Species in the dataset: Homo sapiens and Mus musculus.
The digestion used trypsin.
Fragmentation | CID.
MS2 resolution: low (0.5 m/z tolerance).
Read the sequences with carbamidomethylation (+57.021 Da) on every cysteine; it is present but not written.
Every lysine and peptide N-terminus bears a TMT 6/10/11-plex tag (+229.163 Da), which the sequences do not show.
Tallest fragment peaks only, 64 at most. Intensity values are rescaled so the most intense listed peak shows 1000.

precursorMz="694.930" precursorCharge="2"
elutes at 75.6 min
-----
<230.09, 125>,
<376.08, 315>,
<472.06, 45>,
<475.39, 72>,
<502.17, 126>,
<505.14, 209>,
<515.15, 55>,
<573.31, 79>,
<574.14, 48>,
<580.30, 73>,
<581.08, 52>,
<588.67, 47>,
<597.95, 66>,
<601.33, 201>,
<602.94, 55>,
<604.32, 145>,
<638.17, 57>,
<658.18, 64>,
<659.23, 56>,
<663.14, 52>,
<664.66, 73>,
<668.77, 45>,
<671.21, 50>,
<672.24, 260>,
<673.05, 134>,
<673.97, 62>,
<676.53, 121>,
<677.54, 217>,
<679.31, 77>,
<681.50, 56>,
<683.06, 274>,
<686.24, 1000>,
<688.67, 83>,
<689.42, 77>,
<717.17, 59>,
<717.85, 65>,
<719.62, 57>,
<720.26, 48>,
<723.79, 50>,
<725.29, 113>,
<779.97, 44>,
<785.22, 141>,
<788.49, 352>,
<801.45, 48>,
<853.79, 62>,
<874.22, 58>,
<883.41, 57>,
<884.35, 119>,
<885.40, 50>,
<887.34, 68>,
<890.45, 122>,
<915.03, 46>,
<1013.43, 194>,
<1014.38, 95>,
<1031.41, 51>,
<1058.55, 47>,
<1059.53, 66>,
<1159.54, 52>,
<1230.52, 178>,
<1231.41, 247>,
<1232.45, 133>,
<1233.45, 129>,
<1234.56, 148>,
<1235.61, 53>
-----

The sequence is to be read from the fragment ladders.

Precursor: m/z 694.930; charge: 2+; neutral mass: 1387.845 Da.

y ladder from the C-terminus, baseline water + proton = 19.018:
y1 376.08: +357.06 = K(+229.16)
y2 505.14: +129.06 = E
y3 604.32: +99.18 = V
y5 788.49: +184.17 = possibly A + L/I, or P + S (order not shown)
y6 887.34: +98.85 = V
y8 1058.55: +171.21 = possibly G + N (order not shown)
Interval from the last y ion to the full peptide (MH+): 330.30 = T with the terminal +229.16

Reading from the N-terminal end, the b series starts at a proton (1.007):
b ion 502.17: +501.16 = residues left unassigned
b ion 601.33: +99.16 = V
b ion 672.24: +70.91 = A
b ion 785.22: +112.98 = L/I
b ion 884.35: +99.13 = V
b ion 1013.43: +129.08 = E
Taking water and the last b ion from MH+ leaves 357.41 = K(+229.16)

That gives T[171.21 Da]VALVEK; these steps do not settle the rest. I and L are not distinguished.

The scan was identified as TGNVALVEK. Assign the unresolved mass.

171.21 = GN (calculated 171.064)
Peptide mass: 1387.844 Da (calculated).

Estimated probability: 99%
Peak annotations:
y1: 376.08
b3: 502.17
y2: 505.14
a4: 573.31
b4: 601.33
y3: 604.32
b5: 672.24
b5 iso1: 673.05
precursor-18^2+: 686.24
b6: 785.22
y5: 788.49
b7: 884.35
b7 iso1: 885.40
y6: 887.34
b8: 1013.43
b8 iso1: 1014.38
y8: 1058.55